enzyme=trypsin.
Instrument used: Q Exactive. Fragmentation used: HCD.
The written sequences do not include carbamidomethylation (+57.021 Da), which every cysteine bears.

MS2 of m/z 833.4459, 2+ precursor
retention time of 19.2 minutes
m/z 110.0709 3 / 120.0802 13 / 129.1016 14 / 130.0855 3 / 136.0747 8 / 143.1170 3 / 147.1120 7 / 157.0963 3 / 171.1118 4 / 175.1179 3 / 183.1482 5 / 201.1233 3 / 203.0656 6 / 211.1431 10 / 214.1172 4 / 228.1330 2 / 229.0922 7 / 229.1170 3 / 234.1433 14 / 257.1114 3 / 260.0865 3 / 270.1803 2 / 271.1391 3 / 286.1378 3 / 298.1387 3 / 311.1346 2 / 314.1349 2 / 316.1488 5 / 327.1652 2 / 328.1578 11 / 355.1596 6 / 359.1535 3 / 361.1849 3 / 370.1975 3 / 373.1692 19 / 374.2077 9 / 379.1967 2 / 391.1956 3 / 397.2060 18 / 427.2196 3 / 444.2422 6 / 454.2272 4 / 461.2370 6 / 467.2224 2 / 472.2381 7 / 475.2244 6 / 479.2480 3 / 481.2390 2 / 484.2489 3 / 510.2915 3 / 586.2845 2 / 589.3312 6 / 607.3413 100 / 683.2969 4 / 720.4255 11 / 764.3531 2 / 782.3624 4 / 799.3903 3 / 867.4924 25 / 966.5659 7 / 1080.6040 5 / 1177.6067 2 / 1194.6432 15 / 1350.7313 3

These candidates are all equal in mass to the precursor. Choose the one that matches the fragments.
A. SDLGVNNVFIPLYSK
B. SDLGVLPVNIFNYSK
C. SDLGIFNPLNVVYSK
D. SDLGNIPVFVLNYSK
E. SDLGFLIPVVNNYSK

Answer: A, SDLGVNNVFIPLYSK. Compare the matched b and y ions: 17 for A, 9 for B, 7 for C, 7 for D and 7 for E.

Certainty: firm
Peak identities: {"147.1120": "y1", "234.1433": "y2", "397.2060": "y3", "510.2915": "y4", "607.3413": "y5", "720.4255": "y6", "867.4924": "y7", "966.5659": "y8", "1080.6040": "y9", "1194.6432": "y10", "1350.7313": "y12", "203.0656": "b2", "316.1488": "b3", "373.1692": "b4", "472.2381": "b5", "586.2845": "b6", "799.3903": "b8", "129.1016": "y1-H2O", "130.0855": "y1-NH3", "379.1967": "y3-H2O", "589.3312": "y5-H2O", "298.1387": "b3-H2O", "355.1596": "b4-H2O", "454.2272": "b5-H2O", "683.2969": "b7-NH3", "782.3624": "b8-NH3", "444.2422": "a5", "143.1170": "internal-LG-CO", "157.0963": "internal-GV", "171.1118": "internal-LG", "183.1482": "internal-IP-CO", "201.1233": "internal-DL-CO", "211.1431": "internal-IP", "214.1172": "internal-VN", "229.0922": "internal-NN", "229.1170": "internal-DL", "270.1803": "internal-LGV", "271.1391": "internal-GVN", "286.1378": "internal-DLG", "328.1578": "internal-VNN", "361.1849": "internal-NVF", "374.2077": "internal-PLY", "461.2370": "internal-PLYS", "475.2244": "internal-NNVF", "120.0802": "immonium F", "136.0747": "immonium Y"}